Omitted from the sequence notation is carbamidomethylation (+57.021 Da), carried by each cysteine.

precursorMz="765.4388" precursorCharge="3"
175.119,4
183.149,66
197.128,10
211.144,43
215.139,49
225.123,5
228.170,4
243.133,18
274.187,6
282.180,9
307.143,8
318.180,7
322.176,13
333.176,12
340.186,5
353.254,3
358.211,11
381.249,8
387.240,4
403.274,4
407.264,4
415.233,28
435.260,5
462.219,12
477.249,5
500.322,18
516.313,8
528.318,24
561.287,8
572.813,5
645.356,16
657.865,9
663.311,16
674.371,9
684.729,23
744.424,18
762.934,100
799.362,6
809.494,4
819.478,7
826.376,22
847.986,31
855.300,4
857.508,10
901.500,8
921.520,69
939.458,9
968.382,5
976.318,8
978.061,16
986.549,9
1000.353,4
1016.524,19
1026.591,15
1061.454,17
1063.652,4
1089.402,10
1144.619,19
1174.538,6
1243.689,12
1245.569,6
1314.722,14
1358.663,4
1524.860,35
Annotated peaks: {"y(3)": 333.176, "y(4)": 462.219, "y(5)": 561.287, "y(6)": 674.371, "y(8)": 901.500, "y(9)": 1016.524, "y(10)": 1144.619, "y(10)^2": 572.813, "y(11)": 1243.689, "y(12)": 1314.722, "y(12)^2": 657.865, "y(14)": 1524.860, "y(14)^2": 762.934, "y(15)^2": 819.478, "y(16)^2": 847.986, "y(17)^2": 921.520, "y(18)^2": 978.061, "y(19)^2": 1026.591, "y(19)^3": 684.729, "b(2)": 243.133, "b(3)": 340.186, "b(2)-H2O": 225.123, "b(3)-H2O": 322.176, "b(4)-H2O": 435.260, "a(2)": 215.139, "internal LP-CO": 183.149, "internal LP": 211.144, "internal VK": 228.170, "internal PIA": 282.180, "internal LFG": 318.180, "internal PLF": 358.211, "internal GIPI": 381.249, "internal PLFG": 415.233, "internal PLFGI": 528.318}
Match: ELPLFGIPIAVKDNILVEGEK
Confidence: confident, 99%
Monoisotopic mass: 2293.2933 Da
Intensity explained: 74%
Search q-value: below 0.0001
From protein: Glutamyl-tRNA(Gln) amidotransferase subunit A (gatA, O66610)
Residues: 61-81
Neutral mass: 2293.295 Da
Order not fixed by the main ion series: E1-L2, P8-I9, N14-I15, G19-K21

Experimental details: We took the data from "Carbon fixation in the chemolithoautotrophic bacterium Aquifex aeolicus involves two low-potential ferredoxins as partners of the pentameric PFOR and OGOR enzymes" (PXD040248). The biological source of the sample is Aquifex aeolicus. Conditions of this sample: strain: VF5; material: cells; medium: SME mineral medium with H2/CO2 and thiosulfate; time: late exponential phase; extract: soluble fraction. Digestion of the proteins employed trypsin. Instrument used: Q Exactive. Fragmentation used: HCD.